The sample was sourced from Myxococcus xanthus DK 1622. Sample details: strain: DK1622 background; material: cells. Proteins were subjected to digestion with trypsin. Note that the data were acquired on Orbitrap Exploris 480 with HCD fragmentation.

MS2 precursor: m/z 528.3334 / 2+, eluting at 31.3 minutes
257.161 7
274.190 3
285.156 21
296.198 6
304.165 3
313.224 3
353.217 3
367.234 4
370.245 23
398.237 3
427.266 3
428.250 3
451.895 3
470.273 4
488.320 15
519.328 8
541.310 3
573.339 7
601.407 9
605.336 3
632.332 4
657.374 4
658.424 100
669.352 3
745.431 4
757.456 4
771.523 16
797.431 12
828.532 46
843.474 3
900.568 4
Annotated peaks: y2-NH3 257.161, y2 274.190, b4 285.156, y3-NH3 370.245, b5 398.237, y4 488.320, precursor-H2O^2 519.328, y5 601.407, y6 658.424, y7 771.523, y8 828.532
Peptide call: GGLGIGLTLVR (prob. 99%)
Theoretical neutral mass: 1054.6499 Da
Mass error: +2.2 ppm
Intensity explained: 76%
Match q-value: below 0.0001
Residues whose order the peaks leave open: G1-L3, T8-L9, V10-R11